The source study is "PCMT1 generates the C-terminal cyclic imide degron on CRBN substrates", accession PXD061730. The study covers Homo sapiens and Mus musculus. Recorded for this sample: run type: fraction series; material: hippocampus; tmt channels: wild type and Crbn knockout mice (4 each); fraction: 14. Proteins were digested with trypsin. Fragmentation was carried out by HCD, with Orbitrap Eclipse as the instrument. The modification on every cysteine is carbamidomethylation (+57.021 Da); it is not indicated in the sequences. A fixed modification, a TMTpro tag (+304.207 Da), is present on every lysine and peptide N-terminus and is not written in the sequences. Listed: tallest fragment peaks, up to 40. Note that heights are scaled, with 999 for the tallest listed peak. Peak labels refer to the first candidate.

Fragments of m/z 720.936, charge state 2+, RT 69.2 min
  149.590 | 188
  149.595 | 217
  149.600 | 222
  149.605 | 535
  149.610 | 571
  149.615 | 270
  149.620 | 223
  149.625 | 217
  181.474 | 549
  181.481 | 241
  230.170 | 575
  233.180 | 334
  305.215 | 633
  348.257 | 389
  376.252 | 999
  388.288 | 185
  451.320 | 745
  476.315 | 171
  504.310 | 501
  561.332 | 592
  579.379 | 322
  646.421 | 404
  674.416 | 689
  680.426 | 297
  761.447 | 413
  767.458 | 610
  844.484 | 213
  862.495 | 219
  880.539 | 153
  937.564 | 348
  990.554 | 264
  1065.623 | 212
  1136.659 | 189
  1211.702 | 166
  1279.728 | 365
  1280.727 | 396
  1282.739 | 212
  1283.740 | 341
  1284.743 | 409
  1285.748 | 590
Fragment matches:
305.215 → whole tag
348.257 → a1
376.252 → b1
451.320 → y1
476.315 → a2
504.310 → b2
561.332 → b3
579.379 → y2
646.421 → a4
674.416 → b4
680.426 → y3
761.447 → b5
767.458 → y4
844.484 → b6-18
862.495 → b6
880.539 → y5
937.564 → y6
990.554 → b7
1065.623 → y7
Sequences that fit: {"AQGLSTQK": "high, 99%"}
Calculated mass: 1439.8593 Da; Matched intensity: 54%; Bond coverage: 7 of 7; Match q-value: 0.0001; Protein's organism: Mus musculus; Measured neutral mass: 1439.857 Da; Order not shown by the fragments: none